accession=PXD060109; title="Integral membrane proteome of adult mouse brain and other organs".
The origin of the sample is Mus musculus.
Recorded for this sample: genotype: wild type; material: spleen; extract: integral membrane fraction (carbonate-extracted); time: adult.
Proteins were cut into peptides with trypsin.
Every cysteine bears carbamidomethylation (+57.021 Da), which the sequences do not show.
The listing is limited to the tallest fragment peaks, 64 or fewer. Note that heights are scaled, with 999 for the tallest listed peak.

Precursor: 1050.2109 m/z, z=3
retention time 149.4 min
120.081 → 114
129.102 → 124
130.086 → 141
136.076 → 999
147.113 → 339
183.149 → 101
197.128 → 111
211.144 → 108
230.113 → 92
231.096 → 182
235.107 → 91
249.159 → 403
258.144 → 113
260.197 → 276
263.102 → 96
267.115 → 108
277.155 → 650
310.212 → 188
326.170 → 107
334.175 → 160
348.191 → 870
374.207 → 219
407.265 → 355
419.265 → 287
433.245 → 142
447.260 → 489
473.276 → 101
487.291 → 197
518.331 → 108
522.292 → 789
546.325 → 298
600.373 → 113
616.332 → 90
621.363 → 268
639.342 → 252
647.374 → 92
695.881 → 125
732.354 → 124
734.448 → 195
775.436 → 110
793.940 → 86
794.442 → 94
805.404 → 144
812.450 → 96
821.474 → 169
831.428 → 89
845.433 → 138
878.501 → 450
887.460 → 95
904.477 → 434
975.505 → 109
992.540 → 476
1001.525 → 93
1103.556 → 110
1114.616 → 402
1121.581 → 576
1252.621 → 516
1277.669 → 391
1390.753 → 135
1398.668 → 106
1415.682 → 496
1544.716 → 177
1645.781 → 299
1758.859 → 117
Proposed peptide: LYAVVTQEPIYIITEYMENGSLVDFLK
Match confidence: confident
Elemental formula: C147H226N30O44S | Theoretical neutral mass: 3147.6090 Da | Precursor mass error: +0.6 ppm | Intensity explained: 88% | Cleavages seen: 25 of 26 | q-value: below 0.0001 | Protein's organism: Mus musculus | Neutral mass: 3147.611 Da | Order taken from the database: L1-Y2
Interpreted peaks: 120.081 immonium F; 129.102 y1-H2O; 130.086 y1-NH3; 136.076 immonium Y; 147.113 y1; 183.149 int. PI-CO; 211.144 int. PI; 230.113 int. TQ; 231.096 int. TE; 235.107 int. YA; 249.159 a2; 258.144 int. GSL; 260.197 y2; 263.102 int. DF; 277.155 b2; 334.175 int. YAV; 348.191 b3; 374.207 int. PIY; 407.265 y3; 419.265 a4; 433.245 int. YAVV; 447.260 b4; 487.291 int. PIYI; 518.331 a5; 522.292 y4; 546.325 b5; 600.373 int. PIYII; 621.363 y5; 647.374 b6; 734.448 y6; 775.436 b7; 821.474 y7; 878.501 y8; 887.460 b8-NH3; 904.477 b8; 975.505 y9-NH3; 992.540 y9; 1001.525 b9; 1103.556 y10-H2O; 1114.616 b10; 1121.581 y10; 1252.621 y11; 1277.669 b11; 1390.753 b12; 1398.668 y12-NH3; 1415.682 y12; 1544.716 y13; 1645.781 y14; 1758.859 y15